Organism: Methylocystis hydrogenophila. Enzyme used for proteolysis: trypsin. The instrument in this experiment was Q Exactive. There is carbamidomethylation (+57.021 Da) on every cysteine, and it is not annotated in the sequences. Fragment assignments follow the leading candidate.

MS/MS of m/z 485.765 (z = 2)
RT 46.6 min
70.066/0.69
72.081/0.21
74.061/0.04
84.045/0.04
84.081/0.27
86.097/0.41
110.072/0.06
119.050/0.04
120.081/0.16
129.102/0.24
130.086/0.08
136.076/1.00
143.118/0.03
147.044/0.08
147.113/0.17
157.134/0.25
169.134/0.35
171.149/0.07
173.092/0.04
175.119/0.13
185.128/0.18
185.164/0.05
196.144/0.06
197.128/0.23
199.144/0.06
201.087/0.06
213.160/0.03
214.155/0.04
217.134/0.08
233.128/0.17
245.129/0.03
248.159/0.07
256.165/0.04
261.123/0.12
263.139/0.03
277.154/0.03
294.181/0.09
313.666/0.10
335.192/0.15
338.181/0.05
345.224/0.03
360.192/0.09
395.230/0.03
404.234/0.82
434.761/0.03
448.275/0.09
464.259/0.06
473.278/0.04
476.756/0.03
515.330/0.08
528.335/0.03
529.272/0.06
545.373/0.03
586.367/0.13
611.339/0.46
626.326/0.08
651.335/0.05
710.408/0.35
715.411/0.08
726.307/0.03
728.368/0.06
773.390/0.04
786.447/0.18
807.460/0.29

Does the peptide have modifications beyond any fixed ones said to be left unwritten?
No modifications to list.

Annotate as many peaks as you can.
147.11 [y1] | 248.16 [y2] | 335.19 [y3] | 448.28 [y4] | 611.34 [y5] | 710.41 [y6] | 807.46 [y7] | 404.23 [y7(2+)] | 261.12 [b2] | 360.19 [b3] | 129.10 [y1-H2O] | 130.09 [y1-NH3] | 395.23 [y7-H2O(2+)] | 233.13 [a2] | 476.76 [parent-H2O(2+)] | 169.13 [int. PV-CO] | 197.13 [int. PV] | 263.14 [int. VY] | 277.15 [int. YL] | 473.28 [int. PVYL] | 70.07 [imm. P] | 72.08 [imm. V] | 74.06 [imm. T] | 84.08 [imm. K-NH3] | 86.10 [imm. L/I] | 136.08 [imm. Y]

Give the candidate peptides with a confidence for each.
YPVYLSTK 0.99
Probably co-isolated: ALAEAGLAVR, charge 2, m/z 485.79; its peaks: 175.12 [y1] | 185.13 [b2] | 256.17 [b3] | 345.22 [y3] | 515.33 [y5] | 586.37 [y6] | 715.41 [y7] | 786.45 [y8]